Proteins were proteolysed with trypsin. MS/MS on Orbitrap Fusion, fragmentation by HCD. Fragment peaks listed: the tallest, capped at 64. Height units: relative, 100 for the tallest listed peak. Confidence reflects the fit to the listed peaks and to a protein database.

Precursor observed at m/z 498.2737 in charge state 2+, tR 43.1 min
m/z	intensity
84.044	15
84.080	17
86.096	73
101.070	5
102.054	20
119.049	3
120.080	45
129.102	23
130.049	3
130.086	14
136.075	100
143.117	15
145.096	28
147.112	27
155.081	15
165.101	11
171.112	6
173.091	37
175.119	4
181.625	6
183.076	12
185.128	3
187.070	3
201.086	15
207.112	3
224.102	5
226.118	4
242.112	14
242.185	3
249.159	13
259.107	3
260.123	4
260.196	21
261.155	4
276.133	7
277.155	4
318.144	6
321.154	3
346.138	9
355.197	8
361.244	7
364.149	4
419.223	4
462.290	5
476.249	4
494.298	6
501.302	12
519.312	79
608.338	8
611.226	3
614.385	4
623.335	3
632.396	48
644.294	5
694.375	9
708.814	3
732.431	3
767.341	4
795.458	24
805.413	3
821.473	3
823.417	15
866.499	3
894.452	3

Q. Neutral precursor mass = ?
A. The expression (m/z − 1.00728) × 2 evaluates to 994.533 Da.

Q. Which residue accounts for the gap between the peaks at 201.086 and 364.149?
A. Delta = 163.063; match: tyrosine (Y) (residue mass 163.063).

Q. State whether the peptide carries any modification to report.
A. No, none.

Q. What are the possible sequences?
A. EAYLGTTIK, probability 0.99

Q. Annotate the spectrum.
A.
* 147.112 = y1
* 260.196 = y2
* 361.244 = y3
* 462.290 = y4
* 519.312 = y5
* 632.396 = y6
* 795.458 = y7
* 866.499 = y8
* 201.086 = b2
* 364.149 = b3
* 129.102 = y1-H2O
* 130.086 = y1-NH3
* 242.185 = y2-H2O
* 501.302 = y5-H2O
* 614.385 = y6-H2O
* 183.076 = b2-H2O
* 346.138 = b3-H2O
* 102.054 = a1
* 173.091 = a2
* 143.117 = int LG-CO
* 171.112 = int LG
* 242.112 = int GTT-H2O
* 249.159 = int YL-CO
* 260.123 = int GTT
* 277.155 = int YL
* 84.044 = imm E-H2O
* 84.080 = imm K-NH3
* 86.096 = imm L/I
* 136.075 = imm Y

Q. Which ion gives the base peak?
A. Peak m/z 136.075 -> imm Y: the immonium ion of tyrosine.